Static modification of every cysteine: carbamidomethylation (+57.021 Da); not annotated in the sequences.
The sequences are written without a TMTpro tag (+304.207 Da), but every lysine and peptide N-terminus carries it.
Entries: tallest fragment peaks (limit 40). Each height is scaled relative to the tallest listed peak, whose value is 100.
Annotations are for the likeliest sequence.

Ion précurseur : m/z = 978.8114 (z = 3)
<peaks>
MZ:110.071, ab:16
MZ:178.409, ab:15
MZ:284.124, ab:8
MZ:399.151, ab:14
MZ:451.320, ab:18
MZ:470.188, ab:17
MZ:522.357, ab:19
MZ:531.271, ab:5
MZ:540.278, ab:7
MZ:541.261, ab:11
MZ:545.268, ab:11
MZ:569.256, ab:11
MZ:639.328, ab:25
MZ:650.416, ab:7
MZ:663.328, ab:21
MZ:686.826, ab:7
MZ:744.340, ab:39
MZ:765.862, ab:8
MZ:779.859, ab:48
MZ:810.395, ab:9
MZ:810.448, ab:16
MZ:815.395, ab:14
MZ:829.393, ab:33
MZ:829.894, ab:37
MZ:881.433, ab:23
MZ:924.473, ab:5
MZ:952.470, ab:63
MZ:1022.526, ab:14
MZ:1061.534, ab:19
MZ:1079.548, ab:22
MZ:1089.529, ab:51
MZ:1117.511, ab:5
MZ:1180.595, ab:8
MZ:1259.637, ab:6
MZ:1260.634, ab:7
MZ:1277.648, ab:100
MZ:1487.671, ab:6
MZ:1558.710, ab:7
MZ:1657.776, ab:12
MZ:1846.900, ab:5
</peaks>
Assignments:
451.32  y1
522.36  y2
650.42  y3
810.45  y4
1022.53  y6
1079.55  y7
540.28  y7++
1180.60  y8
1277.65  y9
639.33  y9++
663.33  b3
810.40  b4
881.43  b5
952.47  b6
1089.53  b7
545.27  b7++
686.83  b10++
1487.67  b11
744.34  b11++
1558.71  b12
779.86  b12++
1657.78  b13
829.39  b13++
1061.53  y7-H2O
1259.64  y9-H2O
531.27  b2-NH3
924.47  a6
284.12  internal PGE
399.15  internal PGED
470.19  internal PGEDA
569.26  internal PGEDAV
110.07  immonium H
829.89  b13++ M+1
1260.63  y9-H2O M+1
Match: NEDFAAHPGEDAVPTGPDCQAK (confidence 99%)
Molecular formula: C113[13C]14H194N30[15N]4O43S
Monoisotopic mass: 2933.4111 Da
Explained intensity: 92%
Cleavages seen: 16 of 21
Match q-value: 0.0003
From protein: A-kinase anchor protein 12 (AKAP12, Q02952)
Protein's organism: Homo sapiens

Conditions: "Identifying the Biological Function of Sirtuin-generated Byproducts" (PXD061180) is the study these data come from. Sample origin: Homo sapiens. The sample: strain: HCT116; material: cell lysate; extract: soluble fraction after 48-58 °C heat gradient; multiplexed treatments: water control, O-acetyl-ADP-ribose, ADP-ribose, nicotinamide, NAD, AMP (1 mM each). Protease used: trypsin. Spectra from Orbitrap Fusion Lumos, fragmentation method HCD.